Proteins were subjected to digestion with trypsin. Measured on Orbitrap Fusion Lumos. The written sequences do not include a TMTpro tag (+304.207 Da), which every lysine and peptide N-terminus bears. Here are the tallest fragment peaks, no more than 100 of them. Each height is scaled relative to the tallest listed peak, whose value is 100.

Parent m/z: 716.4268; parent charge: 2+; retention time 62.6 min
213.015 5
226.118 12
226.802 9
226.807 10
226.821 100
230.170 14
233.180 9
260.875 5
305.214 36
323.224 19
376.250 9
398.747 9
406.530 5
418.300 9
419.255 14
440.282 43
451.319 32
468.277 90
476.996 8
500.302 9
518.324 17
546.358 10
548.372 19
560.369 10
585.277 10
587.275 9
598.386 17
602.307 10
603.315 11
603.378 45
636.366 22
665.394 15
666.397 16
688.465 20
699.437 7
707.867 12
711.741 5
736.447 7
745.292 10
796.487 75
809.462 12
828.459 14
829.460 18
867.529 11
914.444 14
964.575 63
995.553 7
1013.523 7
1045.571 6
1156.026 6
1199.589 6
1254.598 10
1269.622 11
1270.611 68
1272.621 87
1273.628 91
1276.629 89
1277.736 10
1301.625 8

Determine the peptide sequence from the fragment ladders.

Precursor neutral mass is 1430.839 Da (m/z 716.4268, charge state 2+).

y ladder, read from the C-terminal end, beginning with water plus a proton (19.018):
y1 451.319: +432.301 = K(+304.21)
y2 598.386: +147.067 = F
y3 699.437: +101.051 = T
y4 796.487: +97.050 = P
y5 867.529: +71.042 = A
y6 964.575: +97.046 = P
What is left from the last y ion to MH+: 467.27 = Y with the terminal +304.21

Series: b; read from: N-terminus; start: a proton (1.007):
b1 468.277: +467.270 = Y with the terminal +304.21
b3 636.366: +168.089 = a gap that may be A + P (this step gives no order)

The peptide YPAPTFK is the match, with a theoretical mass of 1430.842 Da.

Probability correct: 99%
What each peak is: 451.319 = y1 | 598.386 = y2 | 699.437 = y3 | 796.487 = y4 | 398.747 = y4^2 | 867.529 = y5 | 964.575 = y6 | 468.277 = b1 | 636.366 = b3 | 440.282 = a1 | 305.214 = intact tag